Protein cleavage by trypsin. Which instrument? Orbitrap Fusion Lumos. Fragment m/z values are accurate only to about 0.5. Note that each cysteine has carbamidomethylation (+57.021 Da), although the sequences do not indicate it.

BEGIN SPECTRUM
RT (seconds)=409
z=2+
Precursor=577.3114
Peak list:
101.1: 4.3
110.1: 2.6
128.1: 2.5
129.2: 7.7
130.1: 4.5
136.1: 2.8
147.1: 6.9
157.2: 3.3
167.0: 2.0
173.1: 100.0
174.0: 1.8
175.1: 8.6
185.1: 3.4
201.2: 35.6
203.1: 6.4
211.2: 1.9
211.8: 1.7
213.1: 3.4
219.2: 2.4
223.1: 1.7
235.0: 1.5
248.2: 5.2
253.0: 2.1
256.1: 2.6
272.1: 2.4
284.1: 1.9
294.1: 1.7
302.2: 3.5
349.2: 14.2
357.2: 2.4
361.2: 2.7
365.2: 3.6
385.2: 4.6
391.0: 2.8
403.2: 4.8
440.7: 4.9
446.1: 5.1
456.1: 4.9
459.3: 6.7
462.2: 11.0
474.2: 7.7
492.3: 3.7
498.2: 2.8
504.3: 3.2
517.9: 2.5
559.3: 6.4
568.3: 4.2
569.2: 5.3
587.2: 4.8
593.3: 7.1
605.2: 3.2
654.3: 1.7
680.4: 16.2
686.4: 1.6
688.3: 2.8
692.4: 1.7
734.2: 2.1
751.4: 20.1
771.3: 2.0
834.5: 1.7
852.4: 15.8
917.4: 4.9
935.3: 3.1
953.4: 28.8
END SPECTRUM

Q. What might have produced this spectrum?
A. {"TVTTASMITTK": 0.99}

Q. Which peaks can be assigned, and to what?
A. y1 +K 147.1, y2 +T 248.2, y3 +T 349.2, y4 +I 462.2, y5 +M 593.3, y6 +S 680.4, y7 +A 751.4, y8 +T 852.4, y9 +T 953.4, b2 +TV 201.2, b3 +T 302.2, b4 +T 403.2, b5 +A 474.2, b3-H2O 284.1, b4-H2O 385.2, a2 173.1, precursor-H2O^2+ 568.3

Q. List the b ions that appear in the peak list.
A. b2, b3, b4 and b5.